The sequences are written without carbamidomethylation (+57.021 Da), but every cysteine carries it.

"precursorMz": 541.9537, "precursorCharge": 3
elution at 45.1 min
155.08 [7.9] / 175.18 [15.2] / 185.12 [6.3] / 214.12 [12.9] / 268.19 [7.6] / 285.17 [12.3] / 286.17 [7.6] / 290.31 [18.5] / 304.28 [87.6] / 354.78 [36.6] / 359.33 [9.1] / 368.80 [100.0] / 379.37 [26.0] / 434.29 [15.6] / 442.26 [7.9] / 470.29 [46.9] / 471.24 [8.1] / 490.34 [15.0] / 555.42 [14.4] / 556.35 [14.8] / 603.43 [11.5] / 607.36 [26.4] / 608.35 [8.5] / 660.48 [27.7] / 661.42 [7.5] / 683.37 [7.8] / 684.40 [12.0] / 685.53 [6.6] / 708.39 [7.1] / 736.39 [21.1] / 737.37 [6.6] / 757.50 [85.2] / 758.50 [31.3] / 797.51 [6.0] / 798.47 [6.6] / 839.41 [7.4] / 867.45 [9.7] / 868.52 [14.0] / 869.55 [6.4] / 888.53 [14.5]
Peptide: RLAEHEMPGLMALR - 0.99
Elemental formula: C69H118N22O19S2
Monoisotopic mass: 1622.8385 Da
From protein: Adenosylhomocysteinase (ahcY, A4ZHR8)
Observed mass: 1622.839 Da
Termini: one end was not made by the enzyme
Peaks accounted for:
ion	m/z
y1	175.18
y3	359.33
y4	490.34
y5	603.43
y6	660.48
y7	757.50
y7^2	379.37
y8	888.53
b4	470.29
b5	607.36
b5^2	304.28
b6	736.39
b6^2	368.80
b7	867.45
b7^2	434.29
a4	442.26
a6	708.39
b4 13C	471.24
b5 13C	608.35
y6 13C	661.42
b6 13C	737.37
y7 13C	758.50

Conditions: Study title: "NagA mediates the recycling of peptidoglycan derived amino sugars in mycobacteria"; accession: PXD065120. The sample comes from Mycolicibacterium smegmatis. The sample: material: whole cells; medium: Middlebrook 7H9; time: mid-exponential phase (OD600 0.8); genotype: wild type. Enzymatic digestion was performed using trypsin. Recorded on Orbitrap Fusion. The fragment scans are low resolution (about ±0.5 m/z).